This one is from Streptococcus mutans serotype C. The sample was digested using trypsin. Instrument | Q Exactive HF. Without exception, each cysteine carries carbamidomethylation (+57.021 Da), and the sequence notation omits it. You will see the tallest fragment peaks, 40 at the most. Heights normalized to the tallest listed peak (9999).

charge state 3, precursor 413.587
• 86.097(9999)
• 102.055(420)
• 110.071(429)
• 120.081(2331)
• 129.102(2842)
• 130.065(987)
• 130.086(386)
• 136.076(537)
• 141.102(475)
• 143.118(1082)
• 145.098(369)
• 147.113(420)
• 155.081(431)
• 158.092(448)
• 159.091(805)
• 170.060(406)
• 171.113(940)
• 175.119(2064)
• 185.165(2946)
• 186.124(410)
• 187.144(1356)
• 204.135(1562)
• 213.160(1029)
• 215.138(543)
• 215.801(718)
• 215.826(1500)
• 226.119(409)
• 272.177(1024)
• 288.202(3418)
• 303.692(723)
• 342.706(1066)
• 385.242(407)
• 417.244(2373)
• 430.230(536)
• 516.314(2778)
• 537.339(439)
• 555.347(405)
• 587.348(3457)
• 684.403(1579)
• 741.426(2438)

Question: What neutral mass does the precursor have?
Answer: It is 1237.739 Da, since (m/z − 1.00728) × 3 gives that value.

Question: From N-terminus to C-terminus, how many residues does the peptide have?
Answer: 12 residues in total.

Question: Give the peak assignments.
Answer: 175.119 (y1 +R) | 288.202 (y2 +I) | 417.244 (y3 +E) | 516.314 (y4 +V) | 587.348 (y5 +A) | 684.403 (y6 +P) | 342.706 (y6++) | 741.426 (y7 +G) | 213.160 (b2 +IV) | 385.242 (b4 +AT) | 555.347 (b6 +LG) | 158.092 (y1-NH3) | 537.339 (b6-H2O) | 185.165 (a2) | 143.118 (internal VA-CO) | 155.081 (internal GP) | 171.113 (internal VA) | 187.144 (internal TL-CO) | 215.138 (internal TL) | 226.119 (internal GPA) | 86.097 (imm. L/I) | 102.055 (imm. E)

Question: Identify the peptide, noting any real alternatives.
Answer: IVATLGPAVEIR
Posterior probability: 99%